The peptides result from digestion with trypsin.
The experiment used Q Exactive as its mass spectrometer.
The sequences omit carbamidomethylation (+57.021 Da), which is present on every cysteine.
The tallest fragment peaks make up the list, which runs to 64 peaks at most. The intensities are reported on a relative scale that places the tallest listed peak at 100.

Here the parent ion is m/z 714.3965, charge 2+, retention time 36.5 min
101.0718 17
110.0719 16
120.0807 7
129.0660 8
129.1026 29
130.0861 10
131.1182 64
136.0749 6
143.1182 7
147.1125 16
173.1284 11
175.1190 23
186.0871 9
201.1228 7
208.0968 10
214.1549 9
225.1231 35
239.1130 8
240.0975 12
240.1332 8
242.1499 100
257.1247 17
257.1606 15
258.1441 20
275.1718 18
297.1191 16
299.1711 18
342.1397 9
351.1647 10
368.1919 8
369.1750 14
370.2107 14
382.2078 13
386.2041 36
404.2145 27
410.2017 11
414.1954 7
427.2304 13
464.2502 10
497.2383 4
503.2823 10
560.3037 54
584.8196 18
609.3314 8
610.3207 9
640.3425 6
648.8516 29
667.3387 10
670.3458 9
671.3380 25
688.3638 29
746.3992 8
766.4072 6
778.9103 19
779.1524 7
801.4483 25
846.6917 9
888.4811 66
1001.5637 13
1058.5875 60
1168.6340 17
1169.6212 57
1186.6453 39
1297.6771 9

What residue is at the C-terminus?
Residue: lysine (K).

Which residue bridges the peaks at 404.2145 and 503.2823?
With a residue mass of 99.0684, valine (V) matches the gap of 99.0678.

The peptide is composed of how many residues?
It contains 13 residues.

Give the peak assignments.
147.1125  y1 +K
275.1718  y2 +Q
404.2145  y3 +E
503.2823  y4 +V
560.3037  y5 +G
688.3638  y6 +Q
801.4483  y7 +L
888.4811  y8 +S
1001.5637  y9 +L
1058.5875  y10 +G
1186.6453  y11 +Q
242.1499  b2 +IQ
370.2107  b3 +Q
427.2304  b4 +G
129.1026  y1-H2O
130.0861  y1-NH3
257.1606  y2-H2O
258.1441  y2-NH3
386.2041  y3-H2O
671.3380  y6-NH3
1168.6340  y11-H2O
1169.6212  y11-NH3
584.8196  y11-H2O++
1297.6771  y12-NH3
648.8516  y12-H2O++
225.1231  b2-NH3
410.2017  b4-NH3
609.3314  b6-H2O
610.3207  b6-NH3
214.1549  a2
173.1284  internal LS-CO
186.0871  internal QG
201.1228  internal LS
257.1247  internal QQ
299.1711  internal QGL
101.0718  imm(Q)

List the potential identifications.
IQQGLSLQGVEQK, probability 99%

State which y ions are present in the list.
y1, y2, y3, y4, y5, y6, y7, y8, y9, y10 and y11.

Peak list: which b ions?
b2, b3 and b4.

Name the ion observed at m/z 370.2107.
The ion b3 gives the peak at m/z 370.2107; it corresponds to the first 3 residues (IQQ), charge 1+.

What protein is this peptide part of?
HTH-type transcriptional regulator (FRAAL1314, Q0RR48), residues 21 to 33.